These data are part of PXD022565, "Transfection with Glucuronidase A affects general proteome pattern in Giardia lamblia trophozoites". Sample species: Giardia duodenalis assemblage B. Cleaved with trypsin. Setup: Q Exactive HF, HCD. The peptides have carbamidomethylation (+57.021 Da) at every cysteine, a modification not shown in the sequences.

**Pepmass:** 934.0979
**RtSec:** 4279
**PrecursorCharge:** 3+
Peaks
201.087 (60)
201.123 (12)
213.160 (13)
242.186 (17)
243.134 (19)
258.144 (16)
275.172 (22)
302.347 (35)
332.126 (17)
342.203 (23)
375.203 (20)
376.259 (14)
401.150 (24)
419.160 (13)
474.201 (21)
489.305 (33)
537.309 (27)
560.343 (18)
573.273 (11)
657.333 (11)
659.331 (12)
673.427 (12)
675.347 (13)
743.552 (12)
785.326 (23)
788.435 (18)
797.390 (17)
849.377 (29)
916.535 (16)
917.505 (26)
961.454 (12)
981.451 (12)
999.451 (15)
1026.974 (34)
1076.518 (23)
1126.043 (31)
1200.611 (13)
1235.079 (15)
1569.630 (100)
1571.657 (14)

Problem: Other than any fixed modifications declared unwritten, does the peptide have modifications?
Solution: None.

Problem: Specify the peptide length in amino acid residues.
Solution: Its length is 24 residues.

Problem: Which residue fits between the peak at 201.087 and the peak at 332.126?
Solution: The gap comes to 131.039. The residue that fits is methionine (M), residue mass 131.040.

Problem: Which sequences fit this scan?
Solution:
  AEMSMVVLEIKPNDDESDMEYVQK (near certain, 99%)

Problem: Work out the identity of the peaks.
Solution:
201.09 → b2
213.16 → int(VL)
242.19 → int(IK)
243.13 → int(LE)
258.14 → y2-NH3
275.17 → y2
332.13 → b3
342.20 → int(VLE)
401.15 → b4-H2O
419.16 → b4
537.31 → y4
785.33 → y13^2
797.39 → y6
849.38 → y14^2
981.45 → y8-H2O
999.45 → y8
1026.97 → y17^2
1076.52 → y18^2
1126.04 → y19^2
1235.08 → y21^2
1569.63 → y13

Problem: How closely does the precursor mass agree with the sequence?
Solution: The calculated value is m/z 934.0957, and the resulting error is +2.4 ppm.

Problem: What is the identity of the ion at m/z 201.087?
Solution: The ion observed at m/z 201.087 is b2. It represents the first 2 residues (AE), charge 1+.